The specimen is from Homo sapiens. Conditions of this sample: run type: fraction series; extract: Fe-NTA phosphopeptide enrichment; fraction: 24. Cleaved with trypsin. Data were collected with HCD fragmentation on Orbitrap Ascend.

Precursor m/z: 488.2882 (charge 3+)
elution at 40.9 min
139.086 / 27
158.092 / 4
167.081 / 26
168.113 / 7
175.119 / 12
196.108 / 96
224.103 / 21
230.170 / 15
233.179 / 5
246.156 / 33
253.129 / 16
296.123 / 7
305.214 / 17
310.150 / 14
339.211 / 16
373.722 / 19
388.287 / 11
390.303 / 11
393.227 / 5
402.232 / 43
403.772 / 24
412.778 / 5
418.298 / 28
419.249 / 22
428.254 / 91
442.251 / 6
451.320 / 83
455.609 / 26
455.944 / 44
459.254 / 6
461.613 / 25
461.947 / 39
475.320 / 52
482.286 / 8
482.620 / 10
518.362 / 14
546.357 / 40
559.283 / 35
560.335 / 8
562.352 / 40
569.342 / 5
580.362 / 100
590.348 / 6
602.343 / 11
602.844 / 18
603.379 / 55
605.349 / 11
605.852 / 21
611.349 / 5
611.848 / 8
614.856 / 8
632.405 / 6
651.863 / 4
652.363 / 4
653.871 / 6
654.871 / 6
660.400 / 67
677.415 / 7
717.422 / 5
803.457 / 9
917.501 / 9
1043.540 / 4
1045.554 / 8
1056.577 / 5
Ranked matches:
1. [TMTpro]-LGAGGGS[Dehydrated]PEK[TMTpro], probable
Chemical formula: C52[13C]14H109N13[15N]4O19 | Mass error: -0.6 ppm | Matched intensity: 53% | Protein: E3 ubiquitin-protein ligase CHIP (STUB1, Q9UNE7) | Organism: Homo sapiens
Matched peaks: 139.09 -> internal S[Dehydrated]P-CO, 167.08 -> internal S[Dehydrated]P, 224.10 -> internal GS[Dehydrated]P, 296.12 -> internal S[Dehydrated]PE, 305.21 -> tag ion, 339.21 -> y3^2, 373.72 -> y4^2, 390.30 -> a1, 393.23 -> y5-H2O^2, 402.23 -> y5^2, 418.30 -> b1, 451.32 -> y1, 459.25 -> y7^2, 475.32 -> b2, 482.29 -> parent-H2O^3, 482.62 -> parent-H2O^3+i, 518.36 -> a3, 546.36 -> b3, 562.35 -> y2-H2O, 580.36 -> y2, 603.38 -> b4, 632.41 -> a5, 660.40 -> b5, 677.42 -> y3, 717.42 -> b6, 803.46 -> y5, 917.50 -> y7, 1045.55 -> y9